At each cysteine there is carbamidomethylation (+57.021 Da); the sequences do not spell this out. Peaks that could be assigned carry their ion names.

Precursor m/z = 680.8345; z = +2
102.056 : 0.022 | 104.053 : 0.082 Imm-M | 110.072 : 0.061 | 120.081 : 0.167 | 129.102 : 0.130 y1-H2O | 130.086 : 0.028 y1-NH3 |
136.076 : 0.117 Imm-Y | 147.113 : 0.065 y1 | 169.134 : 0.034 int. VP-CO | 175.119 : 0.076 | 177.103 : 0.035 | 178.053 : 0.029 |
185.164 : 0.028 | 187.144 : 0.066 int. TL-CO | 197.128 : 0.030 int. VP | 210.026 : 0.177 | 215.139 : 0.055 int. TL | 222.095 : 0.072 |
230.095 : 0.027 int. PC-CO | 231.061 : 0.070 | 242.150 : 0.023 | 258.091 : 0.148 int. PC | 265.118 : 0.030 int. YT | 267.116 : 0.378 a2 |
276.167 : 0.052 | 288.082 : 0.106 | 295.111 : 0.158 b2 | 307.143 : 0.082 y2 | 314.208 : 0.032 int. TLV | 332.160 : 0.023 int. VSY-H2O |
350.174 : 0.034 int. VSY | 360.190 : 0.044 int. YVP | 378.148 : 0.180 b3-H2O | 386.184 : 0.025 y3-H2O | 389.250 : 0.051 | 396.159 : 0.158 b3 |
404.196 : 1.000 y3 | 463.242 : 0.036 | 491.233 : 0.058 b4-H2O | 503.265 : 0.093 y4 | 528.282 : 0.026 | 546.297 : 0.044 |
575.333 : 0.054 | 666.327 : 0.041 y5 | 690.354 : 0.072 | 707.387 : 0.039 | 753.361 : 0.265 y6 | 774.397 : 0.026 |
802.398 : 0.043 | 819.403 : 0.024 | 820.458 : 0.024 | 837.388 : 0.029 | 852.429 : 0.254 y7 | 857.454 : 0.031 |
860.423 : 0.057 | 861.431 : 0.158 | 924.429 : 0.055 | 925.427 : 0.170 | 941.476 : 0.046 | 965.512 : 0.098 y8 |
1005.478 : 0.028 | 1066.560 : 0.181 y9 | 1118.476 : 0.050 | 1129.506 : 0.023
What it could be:
* MYTLVSYVPCK 99%
Theoretical neutral mass: 1359.6567 Da; Intensity explained: 66%; Backbone bonds with an ion: 9 of 10; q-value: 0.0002; Source protein: Ribosomal protein L31e, putative (ACA1_119160, L8HJ84); Organism: Acanthamoeba castellanii; Residues whose order the peaks leave open: M1-Y2
Another precursor seems to contribute: DDGFSM[Oxidation]DWITR/2 at m/z 679.79, with y1 175.12, b2 231.06, y2 276.17, b3 288.08, y3 389.25, y4 575.33, y5 690.35, y6 837.39, y7 924.43

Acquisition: Material from Acanthamoeba castellanii str. Neff was analysed. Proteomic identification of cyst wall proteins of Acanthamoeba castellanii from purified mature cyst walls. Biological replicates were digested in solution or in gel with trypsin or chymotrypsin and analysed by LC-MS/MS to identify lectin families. Cleaved with trypsin.